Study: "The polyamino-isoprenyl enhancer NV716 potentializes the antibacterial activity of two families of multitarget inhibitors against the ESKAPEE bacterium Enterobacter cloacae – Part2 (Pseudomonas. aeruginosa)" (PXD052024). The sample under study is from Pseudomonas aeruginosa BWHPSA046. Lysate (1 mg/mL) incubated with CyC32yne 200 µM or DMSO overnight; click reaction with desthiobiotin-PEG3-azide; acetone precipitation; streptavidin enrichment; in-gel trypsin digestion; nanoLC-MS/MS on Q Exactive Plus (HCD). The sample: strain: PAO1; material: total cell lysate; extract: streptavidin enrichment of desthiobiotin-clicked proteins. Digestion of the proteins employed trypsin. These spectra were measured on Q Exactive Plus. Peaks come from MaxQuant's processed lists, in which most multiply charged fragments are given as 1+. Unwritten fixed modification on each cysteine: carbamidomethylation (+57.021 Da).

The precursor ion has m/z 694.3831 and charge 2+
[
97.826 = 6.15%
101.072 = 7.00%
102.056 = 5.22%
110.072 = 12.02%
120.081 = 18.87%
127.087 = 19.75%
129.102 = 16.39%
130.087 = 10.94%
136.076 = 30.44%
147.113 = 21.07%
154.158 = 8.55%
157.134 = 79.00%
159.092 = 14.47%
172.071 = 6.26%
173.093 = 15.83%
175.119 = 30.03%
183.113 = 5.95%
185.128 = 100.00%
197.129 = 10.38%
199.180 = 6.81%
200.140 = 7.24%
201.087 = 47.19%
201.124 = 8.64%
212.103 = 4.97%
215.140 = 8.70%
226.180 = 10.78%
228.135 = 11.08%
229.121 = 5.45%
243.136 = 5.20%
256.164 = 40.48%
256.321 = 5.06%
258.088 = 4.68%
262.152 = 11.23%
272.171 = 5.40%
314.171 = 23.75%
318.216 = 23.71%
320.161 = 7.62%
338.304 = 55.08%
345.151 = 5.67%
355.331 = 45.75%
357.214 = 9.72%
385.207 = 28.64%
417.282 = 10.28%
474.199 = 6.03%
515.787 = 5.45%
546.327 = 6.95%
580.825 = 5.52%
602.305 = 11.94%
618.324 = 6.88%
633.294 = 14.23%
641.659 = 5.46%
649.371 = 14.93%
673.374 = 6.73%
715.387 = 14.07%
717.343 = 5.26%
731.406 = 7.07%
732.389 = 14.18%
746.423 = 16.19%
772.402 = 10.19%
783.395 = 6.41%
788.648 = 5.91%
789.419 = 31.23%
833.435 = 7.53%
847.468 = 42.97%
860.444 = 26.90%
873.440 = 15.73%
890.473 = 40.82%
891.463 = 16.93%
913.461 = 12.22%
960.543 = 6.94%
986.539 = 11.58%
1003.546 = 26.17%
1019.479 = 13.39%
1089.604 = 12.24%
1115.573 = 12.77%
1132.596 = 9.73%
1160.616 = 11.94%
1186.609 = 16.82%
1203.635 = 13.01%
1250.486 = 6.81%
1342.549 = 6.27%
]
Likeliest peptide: ALAELTGWEVK[+43.0058]K
Assignment confidence: probable
Chemical formula: C63H102N16O19; Precursor mass error: +0.7 ppm; Protein match: Succinate--CoA ligase [ADP-forming] subunit alpha (sucD, Q51567); Residues: 283-294; Species: Pseudomonas aeruginosa
Fragment matches:
Imm-E 102.056
y1-H2O 129.102
y1-NH3 130.087
y1 147.113
a2 157.134
Imm-W 159.092
int(AE-CO) 173.093
b2 185.128
int(LT-H2O) 197.129
int(AE) 201.087
int(LT) 215.140
int(EL) 243.136
b3 256.164
int(LAE) 314.171
y2 318.216
a4 357.214
b4 385.207
y3 417.282
int(TGWE) 474.199
y4 546.327
y5-NH3 715.387
y6-NH3 772.402
y6 789.419
y7-NH3 873.440
y7 890.473
y8-NH3 986.539
y8 1003.546
y9-NH3 1115.573
y9 1132.596
y10-NH3 1186.609
y10 1203.635